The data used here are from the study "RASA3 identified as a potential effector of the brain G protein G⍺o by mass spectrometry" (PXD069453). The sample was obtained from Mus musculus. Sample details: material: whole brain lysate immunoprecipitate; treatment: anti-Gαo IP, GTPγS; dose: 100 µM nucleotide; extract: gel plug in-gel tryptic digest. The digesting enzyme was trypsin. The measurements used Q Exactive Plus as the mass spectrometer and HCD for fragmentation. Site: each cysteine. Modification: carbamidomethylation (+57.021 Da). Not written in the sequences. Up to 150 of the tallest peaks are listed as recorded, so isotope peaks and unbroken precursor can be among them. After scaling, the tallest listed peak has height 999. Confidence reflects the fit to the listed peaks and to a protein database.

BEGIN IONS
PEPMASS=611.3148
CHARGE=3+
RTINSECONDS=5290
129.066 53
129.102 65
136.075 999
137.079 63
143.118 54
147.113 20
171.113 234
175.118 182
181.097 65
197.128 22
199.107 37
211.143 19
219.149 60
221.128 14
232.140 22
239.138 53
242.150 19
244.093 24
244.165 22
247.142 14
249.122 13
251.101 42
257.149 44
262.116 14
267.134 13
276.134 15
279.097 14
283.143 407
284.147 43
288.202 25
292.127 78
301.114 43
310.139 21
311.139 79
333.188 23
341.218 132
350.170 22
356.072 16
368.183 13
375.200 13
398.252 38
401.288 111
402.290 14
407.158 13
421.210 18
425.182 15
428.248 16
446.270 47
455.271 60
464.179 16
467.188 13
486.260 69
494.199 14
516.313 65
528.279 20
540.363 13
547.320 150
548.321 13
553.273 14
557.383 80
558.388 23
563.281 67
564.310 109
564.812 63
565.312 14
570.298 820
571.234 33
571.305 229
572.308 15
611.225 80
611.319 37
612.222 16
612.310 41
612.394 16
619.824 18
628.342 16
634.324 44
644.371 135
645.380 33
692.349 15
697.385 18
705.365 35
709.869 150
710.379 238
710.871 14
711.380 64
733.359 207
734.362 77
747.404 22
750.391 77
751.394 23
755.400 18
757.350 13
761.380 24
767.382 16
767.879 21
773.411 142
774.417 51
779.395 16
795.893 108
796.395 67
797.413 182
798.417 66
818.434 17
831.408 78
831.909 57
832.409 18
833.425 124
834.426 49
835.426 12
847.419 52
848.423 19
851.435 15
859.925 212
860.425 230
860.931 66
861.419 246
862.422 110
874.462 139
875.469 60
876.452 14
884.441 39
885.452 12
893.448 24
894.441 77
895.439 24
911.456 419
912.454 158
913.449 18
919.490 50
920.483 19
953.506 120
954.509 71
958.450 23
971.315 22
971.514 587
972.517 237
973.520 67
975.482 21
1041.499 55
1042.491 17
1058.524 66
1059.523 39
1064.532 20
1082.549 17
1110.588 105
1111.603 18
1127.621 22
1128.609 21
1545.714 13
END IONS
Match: RIGAGDYQPTEQDILR [99%]
Chemical formula: C78H126N24O27 | Calculated monoisotopic mass: 1830.9224 Da | Precursor mass error: +0.1 ppm | Cleavages seen: 12 of 15 | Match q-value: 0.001 | Protein's organism: Mus musculus | Cleavage: one end was not made by the enzyme
Fragment assignments:
136.075	imm. Y
570.298	b6
971.514	y8
861.419	b8
972.517	y8 13C
171.113	int. IG
571.305	b6 13C
733.359	b7
175.118	y1
773.411	y6
874.462	y7
644.371	y5
833.425	a8
953.506	y8-H2O
401.288	y3
862.422	b8 13C
292.127	int. YQ
734.362	b7 13C
954.509	y8-H2O 13C
486.260	y8^2
973.520	y8 13C2
181.097	int. PT-H2O
516.313	y4
137.079	imm. Y 13C
875.469	y7 13C
455.271	b5
1041.499	b10-H2O
143.118	int. IG-CO
129.066	int. GA
774.417	y6 13C
834.426	a8 13C
301.114	int. GAGD
251.101	int. DY-CO
398.252	b4
199.107	int. PT
705.365	a7
571.234	int. PTEQD
645.380	y5 13C
288.202	y2
244.093	int. QD
242.150	int. IGA
755.400	y6-H2O
1082.549	y9-NH3
464.179	int. GDYQ
572.308	b6 13C2
279.097	int. DY
553.273	b6-NH3
402.290	y3 13C
407.158	int. DYQ
1545.714	y14-NH3
835.426	a8 13C2